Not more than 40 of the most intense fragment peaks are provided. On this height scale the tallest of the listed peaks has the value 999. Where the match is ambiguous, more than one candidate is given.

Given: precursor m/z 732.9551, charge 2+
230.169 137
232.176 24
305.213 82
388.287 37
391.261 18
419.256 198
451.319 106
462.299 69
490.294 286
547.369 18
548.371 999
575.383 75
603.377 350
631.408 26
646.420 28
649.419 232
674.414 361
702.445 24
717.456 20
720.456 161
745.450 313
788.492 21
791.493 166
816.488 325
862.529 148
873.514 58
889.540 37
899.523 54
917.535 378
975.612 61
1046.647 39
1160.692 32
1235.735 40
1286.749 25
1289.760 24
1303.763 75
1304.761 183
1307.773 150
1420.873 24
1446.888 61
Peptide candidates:
1) [+304.2071]-NALAAATPK[+304.2071] | 0.99
Formula: C53[13C]14H115N13[15N]4O18
Precursor error: -0.0 ppm
Intensity explained: 84%
Cleavages seen: 8 of 8
Protein match: Nascent polypeptide-associated complex subunit alpha, muscle-specific form (Naca, P70670)
Residues: 876-884
Species: Mus musculus
Neutral mass: 1463.896 Da
Order taken from the database: none
Fragment annotation:
230.169 137 ?
232.176 24 ?
305.213 82 cleaved tag
388.287 37 ?
391.261 18 a1+
419.256 198 b1+
451.319 106 y1+
462.299 69 a2+
490.294 286 b2+
547.369 18 ?
548.371 999 y2+
575.383 75 a3+
603.377 350 b3+
631.408 26 y3-H2O+
646.420 28 a4+
649.419 232 y3+
674.414 361 b4+
702.445 24 y4-H2O+
717.456 20 a5+
720.456 161 y4+
745.450 313 b5+
788.492 21 a6+
791.493 166 y5+
816.488 325 b6+
862.529 148 y6+
873.514 58 ?
889.540 37 a7+
899.523 54 b7-H2O+
917.535 378 b7+
975.612 61 y7+
1046.647 39 y8+
1160.692 32 ?
1235.735 40 ?
1286.749 25 ?
1289.760 24 ?
1303.763 75 ?
1304.761 183 ?
1307.773 150 ?
1420.873 24 ?
1446.888 61 ?

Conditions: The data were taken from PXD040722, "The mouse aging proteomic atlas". Sample: Mus musculus. Recorded for this sample: strain: C57BL/6J; genotype: wild type; mixed in run: ages 6, 15, 24 and 30 months. The sample was digested using trypsin. Recorded on Orbitrap Fusion Lumos.